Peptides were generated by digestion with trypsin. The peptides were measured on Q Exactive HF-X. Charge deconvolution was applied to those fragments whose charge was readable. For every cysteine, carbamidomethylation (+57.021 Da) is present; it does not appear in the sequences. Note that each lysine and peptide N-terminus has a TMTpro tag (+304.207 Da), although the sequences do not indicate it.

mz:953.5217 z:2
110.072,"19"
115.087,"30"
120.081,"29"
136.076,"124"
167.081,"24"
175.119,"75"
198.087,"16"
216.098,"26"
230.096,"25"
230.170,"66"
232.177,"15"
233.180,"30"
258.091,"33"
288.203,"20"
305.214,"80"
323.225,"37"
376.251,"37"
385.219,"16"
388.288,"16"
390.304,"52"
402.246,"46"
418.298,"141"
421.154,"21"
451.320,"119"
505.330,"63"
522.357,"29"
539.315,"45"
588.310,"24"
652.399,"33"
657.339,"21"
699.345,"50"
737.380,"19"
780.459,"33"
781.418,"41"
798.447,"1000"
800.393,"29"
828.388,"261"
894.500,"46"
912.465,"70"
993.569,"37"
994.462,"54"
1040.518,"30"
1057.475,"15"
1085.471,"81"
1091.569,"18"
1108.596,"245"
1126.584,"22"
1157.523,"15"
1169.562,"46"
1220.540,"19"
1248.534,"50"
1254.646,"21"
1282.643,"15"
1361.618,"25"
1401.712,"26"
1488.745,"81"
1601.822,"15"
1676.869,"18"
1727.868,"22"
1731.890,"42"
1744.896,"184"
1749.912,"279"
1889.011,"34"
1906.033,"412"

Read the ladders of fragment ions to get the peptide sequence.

The precursor has m/z 953.5217 and charge 2+, which gives a neutral mass of 1905.029 Da.

From a start of water plus a proton (19.018), the y ions read from the C-terminal end:
y1 175.119: +156.101 = R
y2 288.203: +113.084 = L/I
y3 402.246: +114.043 = N
y? 588.310: +186.064 = a mass that would fit W, or A + D, or E + G
y? 798.447: +210.137 = a mass that would fit L/I + P
y? 1126.584: +328.137 = an open gap
y? 1254.646: +128.062 = Q
y? 1401.712: +147.066 = F
y? 1488.745: +87.033 = S
What remains between the final y ion and the whole peptide (MH+)? 417.29 = L/I with the terminal +304.21

Beginning at a proton (1.007), read the b ions from the N-terminus:
b1 418.298: +417.291 = L/I with the terminal +304.21
b2 505.330: +87.032 = S
b3 652.399: +147.069 = F
b4 780.459: +128.060 = Q
b5 894.500: +114.041 = N
b6 993.569: +99.069 = V
b7 1108.596: +115.027 = D

Result: LSFQNVD[210.137 Da][186.064 Da]NLR, incomplete where a mass is shown. L = Leu or Ile.

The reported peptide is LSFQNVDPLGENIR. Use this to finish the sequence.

210.137: PL, 210.137 by calculation
186.064: GE, 186.064 by calculation
The peptide's calculated mass is 1905.028 Da.

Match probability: 0.99
Fragment ions:
m/z 120.081: immonium F
m/z 175.119: y(1)
m/z 288.203: y(2)
m/z 305.214: whole tag
m/z 385.219: y(3)-NH3
m/z 390.304: a(1)
m/z 402.246: y(3)
m/z 418.298: b(1)
m/z 505.330: b(2)
m/z 588.310: y(5)
m/z 652.399: b(3)
m/z 780.459: b(4)
m/z 781.418: y(7)-NH3
m/z 798.447: y(7)
m/z 894.500: b(5)
m/z 993.569: b(6)
m/z 1091.569: b(7)-NH3
m/z 1108.596: b(7)
m/z 1126.584: y(10)
m/z 1254.646: y(11)
m/z 1401.712: y(12)
m/z 1488.745: y(13)
m/z 1601.822: b(12)-NH3
m/z 1906.033: prec